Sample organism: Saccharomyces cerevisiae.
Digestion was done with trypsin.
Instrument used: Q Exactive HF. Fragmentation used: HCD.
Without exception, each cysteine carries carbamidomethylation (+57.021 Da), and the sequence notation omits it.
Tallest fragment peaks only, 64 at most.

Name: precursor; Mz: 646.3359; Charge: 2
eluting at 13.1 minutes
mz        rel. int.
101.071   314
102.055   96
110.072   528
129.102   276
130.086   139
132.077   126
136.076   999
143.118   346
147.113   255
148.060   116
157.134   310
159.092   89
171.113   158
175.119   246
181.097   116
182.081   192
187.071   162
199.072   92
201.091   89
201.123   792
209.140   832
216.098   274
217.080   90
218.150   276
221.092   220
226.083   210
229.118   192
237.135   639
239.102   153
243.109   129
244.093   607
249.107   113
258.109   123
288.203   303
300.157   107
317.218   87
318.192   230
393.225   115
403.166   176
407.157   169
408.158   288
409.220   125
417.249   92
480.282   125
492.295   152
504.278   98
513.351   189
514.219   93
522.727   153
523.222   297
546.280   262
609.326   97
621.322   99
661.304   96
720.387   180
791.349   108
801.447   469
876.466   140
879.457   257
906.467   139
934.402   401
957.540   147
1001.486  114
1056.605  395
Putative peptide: GLNQGNVEYVAK (confidence 99%)
PTMs: none
Explained intensity: 28%
Bonds covered: 7 of 11
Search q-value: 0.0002
Species: Saccharomyces cerevisiae
Measured neutral mass: 1290.657 Da
Peptide ends: one end was not made by the enzyme
Order not fixed by the main ion series: G1-L2, N3-Q4, G5-V7
Labelled peaks: y1 = 147.113, y2 = 218.150, y3 = 317.218, y4 = 480.282, y5 = 609.326, y8 = 879.457, b2 = 171.113, y1-H2O = 129.102, y1-NH3 = 130.086, y2-NH3 = 201.123, a2 = 143.118, imm(Q) = 101.071, imm(E) = 102.055, imm(Y) = 136.076